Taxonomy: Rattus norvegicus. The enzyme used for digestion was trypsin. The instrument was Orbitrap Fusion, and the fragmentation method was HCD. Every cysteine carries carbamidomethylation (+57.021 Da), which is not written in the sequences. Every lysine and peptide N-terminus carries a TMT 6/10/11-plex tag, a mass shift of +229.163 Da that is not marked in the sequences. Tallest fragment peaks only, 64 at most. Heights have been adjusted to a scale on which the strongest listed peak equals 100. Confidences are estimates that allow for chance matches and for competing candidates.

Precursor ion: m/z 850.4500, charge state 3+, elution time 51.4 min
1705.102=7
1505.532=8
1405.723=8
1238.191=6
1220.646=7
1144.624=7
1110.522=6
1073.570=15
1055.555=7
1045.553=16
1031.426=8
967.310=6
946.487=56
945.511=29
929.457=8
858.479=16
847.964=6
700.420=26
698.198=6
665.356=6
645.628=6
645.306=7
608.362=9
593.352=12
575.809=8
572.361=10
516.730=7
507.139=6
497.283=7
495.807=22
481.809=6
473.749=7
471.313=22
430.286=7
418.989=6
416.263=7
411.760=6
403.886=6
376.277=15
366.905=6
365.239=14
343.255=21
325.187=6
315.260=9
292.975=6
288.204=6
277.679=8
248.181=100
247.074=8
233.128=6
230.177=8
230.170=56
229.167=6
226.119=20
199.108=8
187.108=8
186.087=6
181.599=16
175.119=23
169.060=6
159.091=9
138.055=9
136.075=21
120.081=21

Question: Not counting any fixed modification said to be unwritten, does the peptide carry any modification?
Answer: None.

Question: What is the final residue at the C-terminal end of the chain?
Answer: It is arginine (R).

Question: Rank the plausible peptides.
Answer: IQTQMDVVNAFQSGGSIQGALR (99%)

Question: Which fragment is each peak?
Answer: {"y1": 175.119, "y2": 288.204, "y4": 416.263, "y9": 858.479, "y10": 945.511, "y11": 1073.570, "y12": 1220.646, "y14": 1405.723, "b1": 343.255, "b2": 471.313, "b3": 572.361, "b4": 700.420, "b6": 946.487, "b7": 1045.553, "b8": 1144.624, "y11-H2O": 1055.555, "b6-NH3": 929.457, "a1": 315.260, "imm F": 120.081, "whole tag": 230.170}